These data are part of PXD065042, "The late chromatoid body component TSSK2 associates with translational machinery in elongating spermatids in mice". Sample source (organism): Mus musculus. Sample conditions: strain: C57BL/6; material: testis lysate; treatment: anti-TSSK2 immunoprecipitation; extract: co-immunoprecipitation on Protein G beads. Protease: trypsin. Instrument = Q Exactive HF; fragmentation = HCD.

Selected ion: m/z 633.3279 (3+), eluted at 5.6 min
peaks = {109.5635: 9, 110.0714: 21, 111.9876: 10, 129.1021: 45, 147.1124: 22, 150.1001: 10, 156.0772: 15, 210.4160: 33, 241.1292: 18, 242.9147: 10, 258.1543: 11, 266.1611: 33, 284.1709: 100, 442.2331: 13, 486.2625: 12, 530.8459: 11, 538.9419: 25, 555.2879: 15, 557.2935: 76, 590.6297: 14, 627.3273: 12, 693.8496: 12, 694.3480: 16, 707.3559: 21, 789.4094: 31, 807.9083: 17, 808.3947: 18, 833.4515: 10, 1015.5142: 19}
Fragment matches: 110.07 is imm H, 129.10 is y1-H2O, 147.11 is y1, 266.16 is y2-H2O, 284.17 is y2, 442.23 is b8^2+, 486.26 is b4, 555.29 is b10^2+, 557.29 is y14^3+, 627.33 is precursor-H2O^3+, 789.41 is y6, 807.91 is b14^2+, 1015.51 is y8
Proposed peptide: LDTRPGSRPEHRPDHK (probable, 90%)
Modifications: none
Chemical formula: C79H128N30O25
Calculated monoisotopic mass: 1896.9667 Da
Precursor mass error: -2.5 ppm
Protein: Testis-specific serine/threonine-protein kinase 2 (Tssk2, O54863)
Protein positions: 299-314
Organism: Mus musculus
Precursor neutral mass: 1896.962 Da